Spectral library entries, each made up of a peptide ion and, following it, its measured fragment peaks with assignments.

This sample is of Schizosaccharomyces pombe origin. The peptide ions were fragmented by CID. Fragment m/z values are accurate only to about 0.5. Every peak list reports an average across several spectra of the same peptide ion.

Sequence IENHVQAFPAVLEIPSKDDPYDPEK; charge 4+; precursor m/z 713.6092
373.20   6.6 = y3; 374.60   4.8;
396.50   2.2; 403.30   1.6;
409.60   1.6; 411.70   2.5;
413.80   2.9; 422.90   1.5;
428.00   1.6; 445.40   1.7;
448.00   2.7; 456.40   8.6;
461.70   3.2; 470.30   10.3 = b8^2+ or y4-H2O;
479.20   1.5; 483.10   1.4;
495.00   1.8; 510.50   3.8;
530.40   3.9; 543.20   3.4;
545.40   1.6; 547.40   1.4;
554.50   6.2; 580.20   1.6;
583.60   4.4; 589.90   5.2;
593.10   2.2; 594.70   2.3;
604.00   8.8 = b11^2+; 609.30   1.5;
623.30   1.9; 633.00   2.4;
636.90   1.8; 638.50   87.4 = y17^3+;
639.20   17.9; 645.90   30.9 = y11^2+;
647.00   6.5; 651.50   3.9;
652.40   1.9; 660.70   12.2 = b12^2+;
661.50   3.9; 667.50   2.4;
668.50   2.0; 672.70   2.6;
673.40   1.5; 679.10   3.7;
680.60   3.3; 682.00   3.6;
684.20   1.6; 687.40   6.5;
696.30   9.7; 724.90   4.6 = b13^2+;
748.30   10.7 = y6; 749.40   4.1 = y6 iso1;
758.20   6.7; 766.80   15.5 = y13^2+;
767.60   12.9; 771.10   3.6;
771.70   2.7; 775.50   1.3;
781.30   4.3; 781.80   7.8;
792.40   5.6 = b7; 809.30   2.8;
810.40   1.8; 817.00   1.4;
823.60   25.2 = y14^2+; 824.40   5.6;
826.40   6.5; 827.50   2.2;
841.30   2.9; 846.20   1.5;
864.80   2.0; 870.90   9.7;
873.10   17.5 = y15^2+; 873.60   9.3 = b16^2+;
874.50   4.2; 885.10   1.6;
908.80   9.1 = y16^2+; 909.50   4.8;
913.70   4.3; 918.50   3.7;
919.40   1.5; 922.50   2.7;
939.50   28.9 = b8; 940.50   14.1 = b8 iso1;
941.60   2.2; 957.30   100.0 = y17^2+;
958.20   15.9; 961.70   1.4;
963.50   4.9; 1032.10   2.4;
1052.70   4.7 = b19^2+; 1053.20   4.1;
1066.20   3.4 = y19^2+; 1106.60   1.5;
1107.60   3.7 = b10; 1166.10   2.2;
1206.70   2.2 = b11; 1208.40   2.8
Chance of being right: 99%

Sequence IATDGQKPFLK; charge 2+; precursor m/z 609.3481
185.20   4.0; 245.10   2.6;
260.20   4.9 = y2; 286.00   2.6;
358.20   4.9; 383.10   5.2 = b4-H2O;
389.60   2.5; 392.00   2.9;
401.20   6.8 = b4; 402.40   2.6 = b4 iso1;
407.20   3.5 = y3; 409.40   20.1 = y7^2+;
428.30   2.2; 440.00   3.6;
444.20   2.2; 462.00   2.2;
466.70   8.1 = y8^2+; 468.70   2.6;
473.00   2.2; 480.30   2.4;
486.30   9.5 = y4-H2O; 491.00   2.3;
495.30   4.5; 496.40   2.2;
499.50   7.8; 504.40   39.4 = y4;
505.40   9.7 = y4 iso1; 508.20   33.9 = y9-H2O^2+;
513.60   3.3; 517.50   100.0 = y9^2+;
522.50   2.7; 523.50   2.3;
527.20   5.4; 531.40   3.0;
535.10   7.6; 536.50   2.8;
543.90   11.5 = y10-H2O^2+; 548.20   3.1;
551.50   3.1; 553.00   50.1 = y10^2+;
555.50   2.3; 558.00   4.4;
564.10   2.8; 564.70   2.5;
568.40   10.9; 569.50   7.3;
573.30   7.4; 574.20   4.5;
576.70   2.2; 577.40   4.8;
578.50   5.1; 579.30   2.4;
580.30   2.8; 581.50   4.6;
581.90   3.0; 586.20   8.9 = b6;
587.70   3.2; 591.60   54.5;
596.60   4.2; 599.30   14.9;
600.50   89.6 = precursor-H2O^2+; 614.40   2.6;
628.40   2.3; 632.40   9.6 = y5;
633.40   4.1 = y5 iso1; 671.40   4.1;
696.30   5.6 = b7-H2O; 697.30   3.0;
704.30   7.9; 714.50   10.9 = b7;
720.20   2.7; 742.30   2.5;
743.40   2.5; 760.50   4.6;
775.30   2.1; 786.40   2.7;
799.40   4.0; 800.40   3.5;
817.40   43.1 = y7; 818.40   15.9 = y7 iso1;
869.40   3.5; 887.40   4.6;
905.40   4.0; 914.40   2.9 = y8-H2O;
915.60   2.3; 932.40   15.9 = y8;
933.40   5.2 = y8 iso1; 940.20   2.7;
958.40   7.8 = b9; 959.40   3.2 = b9 iso1;
1015.40   4.1; 1016.40   3.2;
1033.50   19.7 = y9; 1034.50   9.4 = y9 iso1;
1053.30   6.0; 1054.40   4.8;
1071.40   22.5 = b10; 1072.50   10.8 = b10 iso1;
1089.40   3.3; 1090.50   2.4
Chance of being right: 99%

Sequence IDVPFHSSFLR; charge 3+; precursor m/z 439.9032
183.10   4.3; 201.20   3.1 = a2;
229.10   10.3 = b2; 328.20   3.3 = b3;
364.00   1.8; 373.70   3.2 = y6^2+;
379.30   1.0; 421.20   2.1;
422.20   1.7; 428.10   4.9;
430.30   1.5; 447.50   4.0 = y7^2+;
452.30   2.2; 487.00   10.2 = y8-H2O^2+;
488.40   2.3; 496.00   75.3 = y8^2+;
496.80   1.7; 516.00   1.1;
522.40   1.1; 536.50   9.3 = y9-H2O^2+;
537.50   1.2; 545.50   100.0 = y9^2+;
546.40   2.2; 594.10   8.6 = y10-H2O^2+;
603.10   51.8 = y10^2+; 604.00   1.7;
609.40   3.6 = y5; 610.40   1.3 = y5 iso1;
746.30   1.6
Chance of being right: 99%